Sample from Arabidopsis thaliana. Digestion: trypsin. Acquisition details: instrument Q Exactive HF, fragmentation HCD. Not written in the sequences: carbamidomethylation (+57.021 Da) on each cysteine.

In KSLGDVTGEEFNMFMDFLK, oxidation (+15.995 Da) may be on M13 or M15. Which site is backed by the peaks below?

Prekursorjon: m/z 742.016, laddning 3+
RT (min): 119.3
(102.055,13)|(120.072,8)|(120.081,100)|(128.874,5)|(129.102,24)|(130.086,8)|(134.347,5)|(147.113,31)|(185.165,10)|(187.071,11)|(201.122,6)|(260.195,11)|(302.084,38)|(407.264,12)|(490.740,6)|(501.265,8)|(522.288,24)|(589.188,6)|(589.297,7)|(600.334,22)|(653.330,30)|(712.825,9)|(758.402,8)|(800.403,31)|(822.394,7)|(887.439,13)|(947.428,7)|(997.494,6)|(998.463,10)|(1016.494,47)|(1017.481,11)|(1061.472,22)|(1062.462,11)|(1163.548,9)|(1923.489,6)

The modification must be on M13, not on M15, to fit y5 at 653.330, b13(2+) at 712.825 and y6 at 800.403. KSLGDVTGEEFNM[Oxidation]FMDFLK, modified at M13.

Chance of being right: 0.99
Annotated peaks: 120.08 is imm(F); 1016.49 is b10; 800.40 is y6; 147.11 is y1; 653.33 is y5; 522.29 is y4; 129.10 is y1-H2O; 600.33 is b6; 1061.47 is y8; 887.44 is b9; 102.06 is imm(E); 407.26 is y3; 187.07 is int. GE; 260.20 is y2; 998.46 is b10-H2O; 712.83 is b13(2+); 1163.55 is b11; 130.09 is y1-NH3; 501.27 is b5; 758.40 is b8; 947.43 is y7; 201.12 is int. SL